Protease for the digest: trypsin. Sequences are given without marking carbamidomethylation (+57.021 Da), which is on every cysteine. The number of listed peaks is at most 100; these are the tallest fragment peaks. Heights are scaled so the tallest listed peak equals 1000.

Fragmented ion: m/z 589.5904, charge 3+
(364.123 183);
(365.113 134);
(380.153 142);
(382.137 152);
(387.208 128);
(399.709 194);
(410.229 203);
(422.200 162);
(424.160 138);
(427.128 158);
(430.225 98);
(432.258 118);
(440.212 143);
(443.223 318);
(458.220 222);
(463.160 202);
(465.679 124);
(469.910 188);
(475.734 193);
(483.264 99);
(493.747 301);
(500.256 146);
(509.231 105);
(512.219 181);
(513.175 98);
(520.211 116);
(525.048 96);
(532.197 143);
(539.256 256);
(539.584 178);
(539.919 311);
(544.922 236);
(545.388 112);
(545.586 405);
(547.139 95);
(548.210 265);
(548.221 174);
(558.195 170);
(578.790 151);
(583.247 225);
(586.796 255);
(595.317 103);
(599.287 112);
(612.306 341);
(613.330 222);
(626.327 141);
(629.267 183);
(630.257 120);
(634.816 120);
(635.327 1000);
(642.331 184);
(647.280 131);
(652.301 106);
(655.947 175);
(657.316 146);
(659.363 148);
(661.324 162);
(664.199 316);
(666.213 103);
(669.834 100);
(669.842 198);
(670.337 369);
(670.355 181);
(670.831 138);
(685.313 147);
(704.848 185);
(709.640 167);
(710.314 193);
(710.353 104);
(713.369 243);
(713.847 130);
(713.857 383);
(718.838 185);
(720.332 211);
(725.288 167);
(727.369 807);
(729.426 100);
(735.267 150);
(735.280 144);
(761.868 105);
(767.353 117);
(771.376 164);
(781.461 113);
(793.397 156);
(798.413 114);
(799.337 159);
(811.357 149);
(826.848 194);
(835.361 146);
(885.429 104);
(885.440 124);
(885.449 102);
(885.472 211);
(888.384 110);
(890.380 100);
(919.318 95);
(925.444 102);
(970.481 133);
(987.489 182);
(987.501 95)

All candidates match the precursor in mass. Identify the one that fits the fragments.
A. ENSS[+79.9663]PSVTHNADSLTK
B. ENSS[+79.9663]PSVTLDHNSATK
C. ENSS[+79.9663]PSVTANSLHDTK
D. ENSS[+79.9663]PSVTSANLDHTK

Option: D; peptide: ENSS[+79.9663]PSVTSANLDHTK.

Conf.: highly likely
What each peak is: 500.256 [y4]; 613.330 [y5]; 727.369 [y6]; 798.413 [y7]; 399.709 [y7++]; 885.440 [y8]; 443.223 [y8++]; 493.747 [y9++]; 586.796 [y11++]; 635.327 [y12++]; 718.838 [y13++]; 595.317 [y5-H2O]; 710.353 [y6-NH3]; 626.327 [y12-H2O++]; 669.834 [y13-H3PO4++]; 710.314 [y13-NH3++]; 664.199 [b6-H2O]